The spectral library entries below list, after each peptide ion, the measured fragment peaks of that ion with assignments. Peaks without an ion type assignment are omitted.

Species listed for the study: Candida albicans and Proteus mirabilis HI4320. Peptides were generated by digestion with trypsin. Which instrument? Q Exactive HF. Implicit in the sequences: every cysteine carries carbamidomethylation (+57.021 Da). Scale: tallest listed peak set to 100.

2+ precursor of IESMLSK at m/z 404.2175
129.10 100 y1-H2O
130.09 38 y1-NH3
147.11 62 y1
215.14 61 a2
216.13 22 y2-H2O
234.14 92 y2
243.13 13 b2
329.22 6 y3-H2O
330.11 29 internal-ESM-H2O
347.23 39 y3
348.12 21 internal-ESM
478.27 8 y4
565.30 28 y5
676.33 12 y6-H2O
694.35 22 y6
Reliability: confident

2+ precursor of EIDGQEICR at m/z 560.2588
158.09 16 y1-NH3
175.12 71 y1
215.14 100 a2
225.12 28 b2-H2O
301.11 13 internal-DGQ
318.12 29 y2-NH3
335.15 49 y2
340.15 11 b3-H2O
397.17 7 b4-H2O
414.20 7 internal-IDGQ
430.16 9 internal-DGQE
448.23 35 y3
577.28 51 y4
688.31 17 y5-NH3
745.33 7 y6-NH3
762.36 49 y6
877.38 58 y7
Reliability: confident

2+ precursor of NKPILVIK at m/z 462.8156
129.10 100 y1-H2O
130.09 26 y1-NH3
147.11 30 y1
226.12 22 b2-NH3
243.14 4 b2
260.20 16 y2
359.27 10 y3
472.35 10 y4
682.49 26 y6
Reliability: confident

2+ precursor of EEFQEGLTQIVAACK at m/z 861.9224
120.08 100 imm F
129.10 10 y1-H2O
147.11 12 y1
212.10 8 internal-TQ-H2O
230.11 13 internal-TQ
231.10 14 a2
240.10 8 internal-QE-H2O
241.08 21 b2-H2O
242.15 13 internal-QI
258.11 8 internal-QE
259.09 32 b2
276.13 43 internal-FQ
307.14 31 y2
315.13 7 internal-QEG
343.20 10 internal-LTQ
378.18 20 y3
388.15 13 b3-H2O
405.18 11 internal-EFQ
449.22 40 y4
548.29 25 y5
661.37 9 y6
789.43 9 y7
890.46 7 y8
1189.62 9 y11
Reliability: confident

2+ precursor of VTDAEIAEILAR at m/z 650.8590
158.09 13 y1-NH3
173.13 41 a2
175.12 59 y1
183.11 24 b2-H2O
201.12 31 b2
246.16 10 y2
288.12 25 internal-TDA
298.14 28 b3-H2O
314.17 28 internal-AEI
316.12 23 internal-DAE
316.15 21 b3
342.21 11 y3-NH3
359.24 14 y3
387.19 11 b4
417.16 24 internal-TDAE
472.33 41 y4
601.37 29 y5
672.41 100 y6
785.49 86 y7
914.53 35 y8
985.56 33 y9
1100.59 44 y10
1201.64 14 y11
Reliability: confident

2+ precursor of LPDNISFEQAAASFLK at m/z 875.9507
120.08 76 imm F
129.10 17 y1-H2O
130.09 16 y1-NH3
147.11 28 y1
183.15 17 a2
211.14 10 b2
260.20 21 y2
308.16 8 b3-H2O
326.17 11 b3
327.13 100 internal-PDN
377.18 9 internal-AASF
407.27 15 y3
412.22 43 a4
423.19 16 b4-NH3
440.21 63 b4
492.21 11 internal-SFEQ
494.30 35 y4
525.30 33 a5
527.25 7 internal-PDNIS
553.30 14 b5
565.33 28 y5
636.37 21 y6
707.41 19 y7
835.47 13 y8
964.51 16 y9
1111.58 18 y10
1198.61 49 y11
1311.70 7 y12
Reliability: confident